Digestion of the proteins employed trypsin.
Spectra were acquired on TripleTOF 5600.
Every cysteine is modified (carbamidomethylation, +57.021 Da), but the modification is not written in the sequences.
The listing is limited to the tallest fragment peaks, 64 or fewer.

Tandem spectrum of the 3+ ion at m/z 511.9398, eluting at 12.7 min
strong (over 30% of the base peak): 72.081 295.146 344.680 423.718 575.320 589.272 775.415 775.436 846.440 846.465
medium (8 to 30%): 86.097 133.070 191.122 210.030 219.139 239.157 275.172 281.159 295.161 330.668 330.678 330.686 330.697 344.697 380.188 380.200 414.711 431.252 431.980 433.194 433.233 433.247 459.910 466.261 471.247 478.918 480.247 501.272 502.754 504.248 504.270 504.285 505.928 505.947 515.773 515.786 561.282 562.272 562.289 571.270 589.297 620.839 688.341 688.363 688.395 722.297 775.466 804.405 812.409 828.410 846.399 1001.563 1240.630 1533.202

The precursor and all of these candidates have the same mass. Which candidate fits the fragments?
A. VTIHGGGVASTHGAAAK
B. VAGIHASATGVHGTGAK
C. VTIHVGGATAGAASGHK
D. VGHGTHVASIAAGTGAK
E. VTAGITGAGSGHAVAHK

The answer is VGHGTHVASIAAGTGAK, option D. A count of matched b and y ions gives 0 for A, 3 for B, 0 for C, 16 for D and 0 for E.

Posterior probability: 99%
Assignments: imm(V) 72.08, imm(L/I) 86.10, y3 275.17, b6++ 295.15, b7++ 344.68, y8++ 344.70, b8++ 380.20, b9-H2O++ 414.71, b9++ 423.72, internal-HGTH 433.19, y5 433.25, b10-H2O++ 471.25, y16+++ 478.92, b10++ 480.25, y6 504.29, p-H2O+++ 505.95, b11++ 515.77, b6-H2O 571.27, y7 575.32, y14++ 620.84, b7 688.36, y8 688.40, y9 775.44, b9-H2O 828.41, y10 846.47